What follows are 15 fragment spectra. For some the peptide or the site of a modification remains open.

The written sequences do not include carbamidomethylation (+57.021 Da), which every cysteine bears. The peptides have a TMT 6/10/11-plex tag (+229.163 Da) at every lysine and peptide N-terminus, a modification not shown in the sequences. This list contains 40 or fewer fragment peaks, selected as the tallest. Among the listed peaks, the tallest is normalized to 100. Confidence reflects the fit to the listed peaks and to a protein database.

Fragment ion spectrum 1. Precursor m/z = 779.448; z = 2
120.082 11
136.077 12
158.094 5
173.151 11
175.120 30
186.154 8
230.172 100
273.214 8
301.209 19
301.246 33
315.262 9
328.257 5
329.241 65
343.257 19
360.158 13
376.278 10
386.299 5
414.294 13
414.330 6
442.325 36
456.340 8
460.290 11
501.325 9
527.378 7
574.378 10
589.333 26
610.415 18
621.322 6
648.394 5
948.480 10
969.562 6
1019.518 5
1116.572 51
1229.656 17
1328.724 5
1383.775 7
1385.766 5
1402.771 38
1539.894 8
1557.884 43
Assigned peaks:
  175.120 y1 +R
  460.290 y4 +ATL
  589.333 y5 +E
  948.480 y8 +PFD
  1019.518 y9 +A
  1116.572 y10 +P
  1229.656 y11 +L
  329.241 b1 +V
  442.325 b2 +L
  610.415 b4 +PA
  969.562 b7 +PFD
  1383.775 b11
  158.094 y1-NH3
  301.246 a1
  414.330 a2
  1557.884 parent
  360.158 internal PFD
  120.082 imm. F
  230.172 cleaved tag
Ranking:
* VLPAPFDEATLR | 99%
Calculated mass: 1556.8765 Da; Backbone bonds with an ion: 7 of 11; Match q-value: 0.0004; Organism: Cupriavidus necator; Stretches of unproven order: P5-D7, A9-L11

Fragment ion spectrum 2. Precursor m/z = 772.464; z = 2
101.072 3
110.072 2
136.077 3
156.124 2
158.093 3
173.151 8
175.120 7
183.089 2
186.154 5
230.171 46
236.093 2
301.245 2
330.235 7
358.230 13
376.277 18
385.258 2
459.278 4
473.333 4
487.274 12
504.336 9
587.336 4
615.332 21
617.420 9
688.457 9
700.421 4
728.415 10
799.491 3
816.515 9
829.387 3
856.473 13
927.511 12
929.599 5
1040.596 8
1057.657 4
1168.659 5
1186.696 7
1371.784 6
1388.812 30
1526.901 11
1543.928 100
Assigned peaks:
  376.277 y1 +K
  504.336 y2 +Q
  617.420 y3 +L
  688.457 y4 +A
  816.515 y5 +Q
  929.599 y6 +I
  1057.657 y7 +Q
  1186.696 y8 +E
  358.230 b1 +Q
  487.274 b2 +E
  615.332 b3 +Q
  728.415 b4 +I
  856.473 b5 +Q
  927.511 b6 +A
  1040.596 b7 +L
  1168.659 b8 +Q
  799.491 y5-NH3
  330.235 a1
  459.278 a2
  587.336 a3
  700.421 a4
  1543.928 parent
  101.072 imm. Q
  230.171 cleaved tag
Ranking:
* QEQIQALQK | 99%
Calculated mass: 1542.9135 Da; Backbone bonds with an ion: 8 of 8; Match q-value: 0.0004; Organism: Cupriavidus necator; Stretches of unproven order: none

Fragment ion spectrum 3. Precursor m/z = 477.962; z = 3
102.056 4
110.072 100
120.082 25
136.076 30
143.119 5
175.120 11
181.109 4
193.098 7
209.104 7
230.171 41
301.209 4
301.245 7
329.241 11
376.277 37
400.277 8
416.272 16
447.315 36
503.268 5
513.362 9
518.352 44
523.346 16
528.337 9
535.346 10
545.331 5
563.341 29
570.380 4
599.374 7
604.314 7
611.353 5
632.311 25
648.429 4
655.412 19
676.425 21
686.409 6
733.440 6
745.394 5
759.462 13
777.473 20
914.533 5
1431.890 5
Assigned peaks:
  376.277 y1 +K
  447.315 y2 +A
  518.352 y3 +A
  655.412 y4 +H
  329.241 b1 +V
  416.272 b2 +S
  563.341 b3 +F
  676.425 b4 +L
  777.473 b5 +T
  914.533 b6 +H
  545.331 b3-H2O
  759.462 b5-H2O
  301.245 a1
  535.346 a3
  648.429 a4
  181.109 internal HA-CO
  209.104 internal HA
  110.072 imm. H
  120.082 imm. F
  230.171 cleaved tag
Ranking:
* VSFLTHAAK | 99%
Calculated mass: 1430.8651 Da; Backbone bonds with an ion: 8 of 8; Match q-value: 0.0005; Organism: Cupriavidus necator; Stretches of unproven order: none

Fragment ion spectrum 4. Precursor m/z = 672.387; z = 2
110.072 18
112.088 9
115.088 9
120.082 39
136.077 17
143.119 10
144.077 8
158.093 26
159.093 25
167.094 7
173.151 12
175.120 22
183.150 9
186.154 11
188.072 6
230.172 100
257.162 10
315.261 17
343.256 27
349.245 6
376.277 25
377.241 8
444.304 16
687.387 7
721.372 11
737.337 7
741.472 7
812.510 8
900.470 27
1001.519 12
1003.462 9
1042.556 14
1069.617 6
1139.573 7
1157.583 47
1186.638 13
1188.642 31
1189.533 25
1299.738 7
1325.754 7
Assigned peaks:
  175.120 y1 +R
  900.470 y9
  1001.519 y10 +T
  343.256 b1 +L
  444.304 b2 +T
  741.472 b5 +PLS
  812.510 b6 +A
  158.093 y1-NH3
  315.261 a1
  112.088 imm. R-NH3
  159.093 imm. W
  230.172 cleaved tag
Ranking:
* LTPLSAWGGGR | 99%
Calculated mass: 1342.7560 Da; Backbone bonds with an ion: 5 of 10; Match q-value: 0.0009; Organism: Cupriavidus necator; Stretches of unproven order: P3-S5, W7-G10

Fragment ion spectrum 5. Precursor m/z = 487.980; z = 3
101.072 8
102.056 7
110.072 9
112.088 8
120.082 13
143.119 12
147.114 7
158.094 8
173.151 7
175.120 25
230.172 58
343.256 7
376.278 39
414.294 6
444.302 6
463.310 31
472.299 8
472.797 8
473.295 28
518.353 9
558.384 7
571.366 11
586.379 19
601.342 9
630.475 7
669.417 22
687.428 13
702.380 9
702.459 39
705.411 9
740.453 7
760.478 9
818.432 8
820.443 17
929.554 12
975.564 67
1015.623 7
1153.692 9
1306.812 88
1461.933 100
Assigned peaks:
  376.278 y1 +K
  518.353 y3 +AA
  760.478 y5 +LE
  702.459 b2 +KD
  472.797 b4++ +LE
  1015.623 b5 +A
  1461.933 parent
  102.056 imm. E
  230.172 cleaved tag
Ranking:
* KDLEAAK | 90%
Calculated mass: 1460.9171 Da; Backbone bonds with an ion: 4 of 6; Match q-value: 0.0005; Organism: Cupriavidus necator; Stretches of unproven order: K1-D2, L3-E4

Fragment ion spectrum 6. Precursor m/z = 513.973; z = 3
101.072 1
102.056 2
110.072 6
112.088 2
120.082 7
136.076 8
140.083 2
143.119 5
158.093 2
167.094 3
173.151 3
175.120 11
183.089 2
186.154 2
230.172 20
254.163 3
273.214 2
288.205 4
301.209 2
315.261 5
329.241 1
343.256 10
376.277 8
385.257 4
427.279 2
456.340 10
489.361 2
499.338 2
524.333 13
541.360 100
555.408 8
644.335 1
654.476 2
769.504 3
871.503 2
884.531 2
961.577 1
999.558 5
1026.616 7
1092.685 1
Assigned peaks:
  175.120 y1 +R
  288.205 y2 +L
  541.360 y4 +PR
  343.256 b1 +I
  456.340 b2 +L
  555.408 b3 +V
  654.476 b4 +V
  769.504 b5 +D
  884.531 b6 +D
  999.558 b7 +D
  158.093 y1-NH3
  427.279 y3-NH3
  524.333 y4-NH3
  315.261 a1
  254.163 internal PR
  112.088 imm. R-NH3
  230.172 cleaved tag
Ranking:
* ILVVDDDPRLR | 99%
Calculated mass: 1538.8983 Da; Backbone bonds with an ion: 9 of 10; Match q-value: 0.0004; Organism: Cupriavidus necator; Stretches of unproven order: P8-R9

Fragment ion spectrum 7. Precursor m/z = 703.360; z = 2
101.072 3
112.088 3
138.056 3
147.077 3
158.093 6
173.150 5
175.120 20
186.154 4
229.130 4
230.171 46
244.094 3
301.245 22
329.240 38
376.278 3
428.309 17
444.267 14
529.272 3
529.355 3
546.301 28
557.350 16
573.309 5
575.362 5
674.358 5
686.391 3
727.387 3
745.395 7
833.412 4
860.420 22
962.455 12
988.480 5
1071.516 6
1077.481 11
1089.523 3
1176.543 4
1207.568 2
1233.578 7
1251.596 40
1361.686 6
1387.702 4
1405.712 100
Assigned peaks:
  175.120 y1 +R
  546.301 y5
  833.412 y8 +TAD
  962.455 y9 +E
  1077.481 y10 +D
  329.240 b1 +V
  444.267 b2 +D
  573.309 b3 +E
  674.358 b4 +T
  745.395 b5 +A
  860.420 b6 +D
  988.480 b7 +Q
  1089.523 b8 +T
  158.093 y1-NH3
  229.130 y2-NH3
  529.272 y5-NH3
  727.387 b5-H2O
  1071.516 b8-H2O
  301.245 a1
  1405.712 parent
  244.094 internal DQ
  101.072 imm. Q
  112.088 imm. R-NH3
  230.171 cleaved tag
Ranking:
* VDETADQTAAR | 99%
Calculated mass: 1404.7048 Da; Backbone bonds with an ion: 9 of 10; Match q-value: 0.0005; Organism: Cupriavidus necator; Stretches of unproven order: none

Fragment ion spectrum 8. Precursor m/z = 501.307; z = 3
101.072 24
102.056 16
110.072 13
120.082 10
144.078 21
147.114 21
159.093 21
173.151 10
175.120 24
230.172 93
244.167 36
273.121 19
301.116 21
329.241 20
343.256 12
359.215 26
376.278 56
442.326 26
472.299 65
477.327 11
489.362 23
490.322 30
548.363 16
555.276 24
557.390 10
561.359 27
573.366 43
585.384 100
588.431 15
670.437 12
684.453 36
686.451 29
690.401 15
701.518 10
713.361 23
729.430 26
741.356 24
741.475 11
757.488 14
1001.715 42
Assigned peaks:
  376.278 y1 +K
  490.322 y2 +N
  561.359 y3 +A
  690.401 y4 +E
  359.215 b1 +E
  472.299 b2 +L
  585.384 b3 +L
  684.453 b4 +V
  557.390 a3
  101.072 imm. Q
  102.056 imm. E
  230.172 cleaved tag
Ranking:
* ELLVQEANK | 99%
Calculated mass: 1500.8917 Da; Backbone bonds with an ion: 8 of 8; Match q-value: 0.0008; Organism: Cupriavidus necator; Stretches of unproven order: none

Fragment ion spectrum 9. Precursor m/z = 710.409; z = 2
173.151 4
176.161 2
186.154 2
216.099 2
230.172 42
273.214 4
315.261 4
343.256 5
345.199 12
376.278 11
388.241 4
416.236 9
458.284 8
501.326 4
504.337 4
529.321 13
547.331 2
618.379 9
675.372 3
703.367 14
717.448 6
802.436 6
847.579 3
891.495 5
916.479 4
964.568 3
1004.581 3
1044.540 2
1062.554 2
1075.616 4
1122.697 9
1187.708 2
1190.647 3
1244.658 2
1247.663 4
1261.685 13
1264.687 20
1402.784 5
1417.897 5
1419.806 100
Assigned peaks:
  376.278 y1 +K
  504.337 y2 +Q
  618.379 y3 +N
  717.448 y4 +V
  1075.616 y7 +RMA
  345.199 b1 +D
  703.367 b4 +RMA
  802.436 b5 +V
  916.479 b6 +N
  1044.540 b7 +Q
  1419.806 parent
  230.172 cleaved tag
Ranking:
* DRMAVNQK | 99%
Calculated mass: 1418.8070 Da; Backbone bonds with an ion: 5 of 7; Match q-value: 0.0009; Organism: Cupriavidus necator; Stretches of unproven order: R2-A4

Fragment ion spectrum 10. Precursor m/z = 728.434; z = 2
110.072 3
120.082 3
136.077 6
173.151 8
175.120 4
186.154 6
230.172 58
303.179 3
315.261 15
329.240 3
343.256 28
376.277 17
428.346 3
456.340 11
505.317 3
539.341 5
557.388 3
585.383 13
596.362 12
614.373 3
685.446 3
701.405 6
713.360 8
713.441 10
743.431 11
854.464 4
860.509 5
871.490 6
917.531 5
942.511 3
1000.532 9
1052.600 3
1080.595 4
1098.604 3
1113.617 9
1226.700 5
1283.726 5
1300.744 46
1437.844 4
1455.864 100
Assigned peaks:
  376.277 y1 +K
  539.341 y2 +Y
  596.362 y3 +G
  743.431 y4 +F
  871.490 y5 +Q
  1000.532 y6 +E
  1113.617 y7 +I
  343.256 b1 +L
  456.340 b2 +I
  585.383 b3 +E
  713.441 b4 +Q
  860.509 b5 +F
  917.531 b6 +G
  1080.595 b7 +Y
  854.464 y5-NH3
  315.261 a1
  428.346 a2
  557.388 a3
  685.446 a4
  1052.600 a7
  1455.864 parent
  120.082 imm. F
  136.077 imm. Y
  230.172 cleaved tag
Ranking:
* LIEQFGYK | 99%
Calculated mass: 1454.8539 Da; Backbone bonds with an ion: 7 of 7; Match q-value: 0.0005; Organism: Cupriavidus necator; Stretches of unproven order: none

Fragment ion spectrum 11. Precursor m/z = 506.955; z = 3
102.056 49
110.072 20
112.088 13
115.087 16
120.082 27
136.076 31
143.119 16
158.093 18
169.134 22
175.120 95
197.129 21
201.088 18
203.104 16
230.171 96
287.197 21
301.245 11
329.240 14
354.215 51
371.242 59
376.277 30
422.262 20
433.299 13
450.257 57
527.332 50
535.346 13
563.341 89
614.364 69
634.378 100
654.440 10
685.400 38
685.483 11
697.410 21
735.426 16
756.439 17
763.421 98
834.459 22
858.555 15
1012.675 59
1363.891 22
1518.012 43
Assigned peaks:
  175.120 y1 +R
  371.242 y3 +PV
  527.332 y5 +GV
  614.364 y6 +S
  685.400 y7 +A
  756.439 y8 +A
  450.257 b2 +GY
  563.341 b3 +L
  634.378 b4 +A
  763.421 b5 +E
  834.459 b6 +A
  158.093 y1-NH3
  354.215 y3-NH3
  422.262 a2
  535.346 a3
  735.426 a5
  169.134 internal VP-CO
  197.129 internal VP
  201.088 internal AE
  102.056 imm. E
  112.088 imm. R-NH3
  136.076 imm. Y
  230.171 cleaved tag
Ranking:
* GYLAEAASGVPVR | 99%
Calculated mass: 1517.8405 Da; Backbone bonds with an ion: 9 of 12; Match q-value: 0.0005; Stretches of unproven order: G1-Y2, G9-V10, P11-V12

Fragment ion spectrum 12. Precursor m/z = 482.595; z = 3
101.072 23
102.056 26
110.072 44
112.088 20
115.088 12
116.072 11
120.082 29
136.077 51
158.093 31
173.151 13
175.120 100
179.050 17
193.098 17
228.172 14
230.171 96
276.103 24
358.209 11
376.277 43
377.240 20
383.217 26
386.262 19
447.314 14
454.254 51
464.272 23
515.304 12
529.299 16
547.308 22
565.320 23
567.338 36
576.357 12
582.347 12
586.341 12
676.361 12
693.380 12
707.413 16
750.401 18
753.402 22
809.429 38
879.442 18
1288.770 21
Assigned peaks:
  175.120 y1 +R
  383.217 y3 +AH
  454.254 y4 +A
  567.338 y5 +L
  753.402 y7 +GE
  377.240 b1 +F
  464.272 b2 +S
  565.320 b3 +T
  693.380 b4 +Q
  750.401 b5 +G
  879.442 b6 +E
  158.093 y1-NH3
  547.308 b3-H2O
  101.072 imm. Q
  102.056 imm. E
  110.072 imm. H
  112.088 imm. R-NH3
  120.082 imm. F
  230.171 cleaved tag
Ranking:
* FSTQGELAAHR | 99%
Calculated mass: 1444.7626 Da; Backbone bonds with an ion: 9 of 10; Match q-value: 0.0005; Organism: Cupriavidus necator; Stretches of unproven order: A9-H10

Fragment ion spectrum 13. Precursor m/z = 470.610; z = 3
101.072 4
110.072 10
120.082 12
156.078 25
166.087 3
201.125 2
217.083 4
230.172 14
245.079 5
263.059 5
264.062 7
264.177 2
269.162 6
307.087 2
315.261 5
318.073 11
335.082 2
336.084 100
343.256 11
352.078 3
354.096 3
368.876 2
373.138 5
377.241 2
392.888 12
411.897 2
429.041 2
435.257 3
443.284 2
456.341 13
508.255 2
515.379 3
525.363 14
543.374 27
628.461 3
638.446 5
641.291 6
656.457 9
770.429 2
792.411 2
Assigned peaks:
  156.078 y1 +H
  269.162 y2 +L
  641.291 y5 +DEQ
  343.256 b1 +I
  456.341 b2 +L
  543.374 b3 +S
  656.457 b4 +L
  508.255 y4-H2O
  525.363 b3-H2O
  638.446 b4-H2O
  315.261 a1
  515.379 a3
  628.461 a4
  373.138 internal DEQ
  101.072 imm. Q
  110.072 imm. H
  230.172 cleaved tag
Ranking:
* ILSLIDEQLH | 50%
* ILSLLDEQLH | 50%

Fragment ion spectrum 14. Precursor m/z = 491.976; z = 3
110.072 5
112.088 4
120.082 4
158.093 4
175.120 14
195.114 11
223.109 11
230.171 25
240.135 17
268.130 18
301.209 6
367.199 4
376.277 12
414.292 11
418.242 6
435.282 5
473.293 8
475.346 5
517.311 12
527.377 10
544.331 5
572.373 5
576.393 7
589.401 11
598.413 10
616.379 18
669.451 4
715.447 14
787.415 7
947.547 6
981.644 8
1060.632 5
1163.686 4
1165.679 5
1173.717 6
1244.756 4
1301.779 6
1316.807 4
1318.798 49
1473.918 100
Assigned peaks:
  175.120 y1 +R
  589.401 y3 +GK
  947.547 y7
  1060.632 y8 +I
  1173.717 y9 +L
  301.209 b1 +A
  414.292 b2 +L
  527.377 b3 +I
  598.413 b4 +A
  669.451 b5 +A
  158.093 y1-NH3
  572.373 y3-NH3
  1473.918 parent
  112.088 imm. R-NH3
  230.171 cleaved tag
Ranking:
* ALIAASEGKR | 99%
Calculated mass: 1472.9081 Da; Backbone bonds with an ion: 7 of 9; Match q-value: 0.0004; Organism: Cupriavidus necator; Stretches of unproven order: S6-E7, G8-K9

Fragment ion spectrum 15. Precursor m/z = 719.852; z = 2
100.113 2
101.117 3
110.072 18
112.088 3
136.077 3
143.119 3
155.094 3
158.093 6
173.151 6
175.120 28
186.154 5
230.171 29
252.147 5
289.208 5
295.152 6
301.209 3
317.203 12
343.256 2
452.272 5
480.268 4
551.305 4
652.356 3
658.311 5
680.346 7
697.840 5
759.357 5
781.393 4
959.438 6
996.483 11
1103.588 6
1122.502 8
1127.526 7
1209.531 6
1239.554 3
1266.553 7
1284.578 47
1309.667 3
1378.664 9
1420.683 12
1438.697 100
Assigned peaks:
  175.120 y1 +R
  658.311 y6
  759.357 y7 +T
  959.438 y9 +AE
  1122.502 y10 +Y
  317.203 b1 +S
  480.268 b2 +Y
  551.305 b3 +A
  680.346 b4 +E
  781.393 b5 +T
  996.483 b8 +GTG
  1127.526 b9 +M
  158.093 y1-NH3
  295.152 y2-NH3
  289.208 a1
  452.272 a2
  652.356 a4
  1438.697 parent
  110.072 imm. H
  112.088 imm. R-NH3
  136.077 imm. Y
  230.171 cleaved tag
Ranking:
* SYAETGTGMHR | 99%
Calculated mass: 1437.6874 Da; Backbone bonds with an ion: 8 of 10; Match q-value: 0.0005; Organism: Cupriavidus necator; Stretches of unproven order: G6-G8

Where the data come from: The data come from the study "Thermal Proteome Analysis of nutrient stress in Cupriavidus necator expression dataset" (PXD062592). The analysed material came from Cupriavidus necator H16. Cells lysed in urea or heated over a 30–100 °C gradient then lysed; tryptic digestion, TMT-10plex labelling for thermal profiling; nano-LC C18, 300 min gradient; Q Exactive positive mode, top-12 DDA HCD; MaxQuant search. Digestion: trypsin. Mass spectrometer: Q Exactive. Note that fragments of known charge are reported as if singly charged.